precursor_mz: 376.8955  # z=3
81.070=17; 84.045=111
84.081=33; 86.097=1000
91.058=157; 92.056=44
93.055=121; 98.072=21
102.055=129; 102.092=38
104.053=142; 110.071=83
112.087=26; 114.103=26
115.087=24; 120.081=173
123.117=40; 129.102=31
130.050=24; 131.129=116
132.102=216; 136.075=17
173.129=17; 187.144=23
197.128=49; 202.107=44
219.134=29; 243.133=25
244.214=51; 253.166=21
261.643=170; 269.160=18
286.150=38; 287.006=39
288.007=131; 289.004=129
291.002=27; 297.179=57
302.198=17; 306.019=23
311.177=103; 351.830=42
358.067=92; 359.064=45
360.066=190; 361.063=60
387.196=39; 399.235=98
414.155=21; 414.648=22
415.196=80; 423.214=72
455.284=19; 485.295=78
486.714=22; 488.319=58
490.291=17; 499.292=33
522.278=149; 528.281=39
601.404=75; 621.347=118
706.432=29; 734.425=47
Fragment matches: 84.045 = E-18 immonium | 86.097 = L/I immonium | 102.055 = E immonium | 112.087 = R-17 immonium | 132.102 = y1 | 219.134 = y2 | 286.150 = b2 | 387.196 = a3 | 399.235 = b6^2 | 415.196 = b3 | 488.319 = y4 | 490.291 = b8-18^2 | 499.292 = b8^2 | 528.281 = b4 | 601.404 = y5
Top candidate: REELLRISL (99%)
Modifications: none
Molecular formula: C49H89N15O15
Error: -1.4 ppm
Share of listed intensity explained: 39%
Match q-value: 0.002
Order taken from the database: R1-E2

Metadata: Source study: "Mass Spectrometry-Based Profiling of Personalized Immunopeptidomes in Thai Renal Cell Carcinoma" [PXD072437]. Derived from Homo sapiens. Sample details: material: kidney tumour tissue; clinical group: renal cell carcinoma; extract: HLA class I immunopeptides (W6/32 immunoprecipitation); fraction: 6. Protease digestion: not performed. The peptides were measured on Q Exactive HF.